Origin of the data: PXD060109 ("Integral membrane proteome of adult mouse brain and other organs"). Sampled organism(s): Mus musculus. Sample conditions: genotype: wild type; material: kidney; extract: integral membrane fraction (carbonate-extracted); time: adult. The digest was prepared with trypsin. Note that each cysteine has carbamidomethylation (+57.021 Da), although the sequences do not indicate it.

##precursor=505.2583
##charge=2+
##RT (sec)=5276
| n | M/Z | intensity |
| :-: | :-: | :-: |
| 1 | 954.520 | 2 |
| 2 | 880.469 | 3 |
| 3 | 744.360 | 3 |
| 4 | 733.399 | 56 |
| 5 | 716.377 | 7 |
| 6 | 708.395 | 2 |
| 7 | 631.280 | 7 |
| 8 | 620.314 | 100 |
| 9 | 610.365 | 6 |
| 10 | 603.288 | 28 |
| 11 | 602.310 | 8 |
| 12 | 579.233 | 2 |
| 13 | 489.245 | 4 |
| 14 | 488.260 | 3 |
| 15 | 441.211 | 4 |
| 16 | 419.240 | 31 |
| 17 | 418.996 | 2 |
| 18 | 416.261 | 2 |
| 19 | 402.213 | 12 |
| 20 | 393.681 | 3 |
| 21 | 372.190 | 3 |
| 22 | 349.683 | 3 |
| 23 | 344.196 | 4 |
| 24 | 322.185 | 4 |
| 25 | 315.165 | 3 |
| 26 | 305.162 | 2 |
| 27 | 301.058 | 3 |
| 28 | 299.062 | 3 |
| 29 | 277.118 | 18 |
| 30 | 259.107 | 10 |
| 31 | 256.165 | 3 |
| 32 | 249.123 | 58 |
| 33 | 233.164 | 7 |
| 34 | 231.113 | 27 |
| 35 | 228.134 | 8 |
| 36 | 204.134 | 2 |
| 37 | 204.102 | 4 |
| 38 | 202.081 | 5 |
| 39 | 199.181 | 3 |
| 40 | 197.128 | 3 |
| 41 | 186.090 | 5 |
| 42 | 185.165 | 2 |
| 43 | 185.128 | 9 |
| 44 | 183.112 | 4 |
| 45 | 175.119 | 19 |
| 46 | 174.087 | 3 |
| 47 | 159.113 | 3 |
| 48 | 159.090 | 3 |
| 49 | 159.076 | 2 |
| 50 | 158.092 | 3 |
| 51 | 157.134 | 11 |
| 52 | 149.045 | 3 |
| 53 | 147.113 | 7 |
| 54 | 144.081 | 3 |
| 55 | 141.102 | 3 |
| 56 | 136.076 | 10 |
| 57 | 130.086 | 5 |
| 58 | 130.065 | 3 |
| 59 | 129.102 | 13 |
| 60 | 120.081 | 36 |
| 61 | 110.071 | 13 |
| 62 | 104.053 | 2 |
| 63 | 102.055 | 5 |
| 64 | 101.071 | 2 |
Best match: EFINSPFR (prob. 0.99)
Modified residues: none | Intensity explained: 68% | Bonds covered: 6 of 7 | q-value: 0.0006 | Protein match: Transient receptor potential cation channel subfamily V member 4 (Trpv4, Q9EPK8) | Measured neutral mass: 1008.502 Da | Order not shown by the fragments: N4-S5
Identified fragments: a1 at 102.055; immonium F at 120.081; y1-NH3 at 158.092; int. NS-CO at 174.087; y1 at 175.119; int. NS at 202.081; int. IN at 228.134; a2 at 249.123; b2-H2O at 259.107; b2 at 277.118; y2-NH3 at 305.162; int. INS at 315.165; y2 at 322.185; b3-H2O at 372.190; y3-NH3 at 402.213; y3 at 419.240; y4-H2O at 488.260; y4-NH3 at 489.245; y5-H2O at 602.310; y5-NH3 at 603.288; y5 at 620.314; y6-NH3 at 716.377; y6 at 733.399; y7 at 880.469